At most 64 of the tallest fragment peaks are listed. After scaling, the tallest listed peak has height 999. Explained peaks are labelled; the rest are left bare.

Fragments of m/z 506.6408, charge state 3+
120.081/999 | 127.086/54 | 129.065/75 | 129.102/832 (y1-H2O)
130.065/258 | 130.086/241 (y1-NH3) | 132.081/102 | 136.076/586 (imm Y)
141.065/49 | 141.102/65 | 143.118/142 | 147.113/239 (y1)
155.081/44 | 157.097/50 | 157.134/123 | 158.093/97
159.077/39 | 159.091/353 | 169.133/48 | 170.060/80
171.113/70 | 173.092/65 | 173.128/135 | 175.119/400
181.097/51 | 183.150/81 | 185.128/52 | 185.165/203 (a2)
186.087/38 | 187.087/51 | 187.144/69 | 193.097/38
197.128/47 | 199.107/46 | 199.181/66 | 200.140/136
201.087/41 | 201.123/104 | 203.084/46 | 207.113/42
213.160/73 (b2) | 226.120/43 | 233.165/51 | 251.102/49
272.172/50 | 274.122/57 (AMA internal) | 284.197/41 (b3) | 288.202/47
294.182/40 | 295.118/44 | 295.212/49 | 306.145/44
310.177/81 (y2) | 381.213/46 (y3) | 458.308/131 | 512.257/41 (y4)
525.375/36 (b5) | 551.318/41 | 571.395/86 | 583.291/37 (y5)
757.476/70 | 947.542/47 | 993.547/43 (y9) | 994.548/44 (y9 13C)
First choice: LVAKLPTIVAMAYK
Posterior probability: 0.99
PTMs: none | Formula: C72H124N16O17S | Mass error: -3.0 ppm | Backbone bonds with an ion: 8 of 13 | Neutral mass: 1516.901 Da | Order taken from the database: L1-V2, K4-L5, P6-V9

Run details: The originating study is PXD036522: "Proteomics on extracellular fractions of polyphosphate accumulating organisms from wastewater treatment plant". Freeze-dried biomass EPS extracted in 0.1 M NaOH at 80 °C, dialysed; bead beating in B-PER/TEAB, acetone precipitation, DTT/IAA, trypsin, Oasis HLB cleanup; label-free DDA shotgun proteomics on EASY nLC 1200 with Q Exactive Plus. The peptides result from digestion with trypsin. The peptide ions were fragmented by HCD.